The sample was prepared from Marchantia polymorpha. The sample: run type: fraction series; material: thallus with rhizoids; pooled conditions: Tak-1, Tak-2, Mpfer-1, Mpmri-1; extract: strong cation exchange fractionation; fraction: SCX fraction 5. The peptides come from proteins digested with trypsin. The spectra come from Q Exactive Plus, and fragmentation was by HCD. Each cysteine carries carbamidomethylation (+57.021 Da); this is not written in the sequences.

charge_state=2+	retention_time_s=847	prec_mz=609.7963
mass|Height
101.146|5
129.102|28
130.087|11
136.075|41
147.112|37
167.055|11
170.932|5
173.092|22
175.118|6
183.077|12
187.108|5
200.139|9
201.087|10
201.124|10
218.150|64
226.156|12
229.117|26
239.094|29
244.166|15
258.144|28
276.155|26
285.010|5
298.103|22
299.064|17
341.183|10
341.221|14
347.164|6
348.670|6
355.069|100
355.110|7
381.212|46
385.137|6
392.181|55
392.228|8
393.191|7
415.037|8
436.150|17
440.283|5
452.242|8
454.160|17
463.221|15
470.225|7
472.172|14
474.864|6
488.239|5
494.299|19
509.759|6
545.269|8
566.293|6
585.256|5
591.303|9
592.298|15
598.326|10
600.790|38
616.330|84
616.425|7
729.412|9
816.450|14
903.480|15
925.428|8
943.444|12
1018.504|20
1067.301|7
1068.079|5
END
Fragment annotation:
  147.112 y1+ +K
  276.155 y2+ +E
  616.330 y5+ +PKD
  729.412 y6+ +I
  816.450 y7+ +S
  903.480 y8+ +S
  452.242 y8++
  1018.504 y9+ +D
  509.759 y9++
  545.269 y10++ +A
  201.087 b2+ +EA
  943.444 b9+
  129.102 y1-H2O+
  130.087 y1-NH3+
  258.144 y2-H2O+
  598.326 y5-H2O+
  183.077 b2-H2O+
  298.103 b3-H2O+
  385.137 b4-H2O+
  472.172 b5-H2O+
  585.256 b6-H2O+
  925.428 b9-H2O+
  463.221 b9-H2O++
  173.092 a2+
  600.790 precursor-H2O++
  341.183 int(PKD)
  470.225 int(PKDE)
Peptide call: EADSSIPKDEK [0.99]
Calculated mass: 1217.5776 Da
Cleavages seen: 8 of 10
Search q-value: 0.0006
Protein: Uncharacterized protein (AXG93_4225s1010, A0A176WRP2)
Position in protein: 429-439
Species: Marchantia polymorpha
Observed mass: 1217.578 Da
Order not fixed by the main ion series: P7-D9